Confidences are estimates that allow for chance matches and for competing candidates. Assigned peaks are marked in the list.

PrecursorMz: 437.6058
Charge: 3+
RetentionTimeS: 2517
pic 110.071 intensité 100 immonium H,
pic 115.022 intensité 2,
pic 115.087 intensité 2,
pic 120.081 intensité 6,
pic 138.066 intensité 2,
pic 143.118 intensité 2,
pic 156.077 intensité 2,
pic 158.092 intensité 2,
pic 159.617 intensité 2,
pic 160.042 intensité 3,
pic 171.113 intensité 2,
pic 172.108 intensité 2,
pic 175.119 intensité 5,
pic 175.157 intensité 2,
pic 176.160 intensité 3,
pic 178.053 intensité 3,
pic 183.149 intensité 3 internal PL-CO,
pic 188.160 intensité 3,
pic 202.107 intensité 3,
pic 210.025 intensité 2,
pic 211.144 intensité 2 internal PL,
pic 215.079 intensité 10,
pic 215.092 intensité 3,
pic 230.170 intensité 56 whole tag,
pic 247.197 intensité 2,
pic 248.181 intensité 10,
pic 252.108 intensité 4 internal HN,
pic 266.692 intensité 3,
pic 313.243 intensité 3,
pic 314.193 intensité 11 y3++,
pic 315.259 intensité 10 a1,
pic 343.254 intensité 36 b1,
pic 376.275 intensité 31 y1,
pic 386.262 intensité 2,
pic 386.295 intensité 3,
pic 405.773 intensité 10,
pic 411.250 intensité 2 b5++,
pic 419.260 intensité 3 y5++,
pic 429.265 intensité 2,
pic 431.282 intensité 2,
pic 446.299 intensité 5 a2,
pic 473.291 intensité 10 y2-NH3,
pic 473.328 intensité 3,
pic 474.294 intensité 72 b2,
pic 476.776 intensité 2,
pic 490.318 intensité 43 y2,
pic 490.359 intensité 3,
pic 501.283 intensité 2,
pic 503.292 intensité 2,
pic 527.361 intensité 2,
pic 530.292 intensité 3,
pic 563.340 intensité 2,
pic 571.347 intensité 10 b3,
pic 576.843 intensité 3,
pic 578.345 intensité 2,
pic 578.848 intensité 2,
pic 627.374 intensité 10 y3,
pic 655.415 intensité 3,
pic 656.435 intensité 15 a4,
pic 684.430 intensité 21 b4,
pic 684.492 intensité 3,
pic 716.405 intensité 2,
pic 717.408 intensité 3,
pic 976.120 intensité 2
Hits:
#1 [+229.1629]-LMPLHNK[+229.1629]	99%
Mods: a TMT 6/10/11-plex tag on the N-terminus and a TMT 6/10/11-plex tag on K7
Chemical formula: C54[13C]8H105N13[15N]2O13S
Calculated mass: 1309.7946 Da
Precursor mass error: +0.7 ppm
Bond coverage: 6 of 6
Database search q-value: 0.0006

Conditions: The peptides result from digestion with trypsin.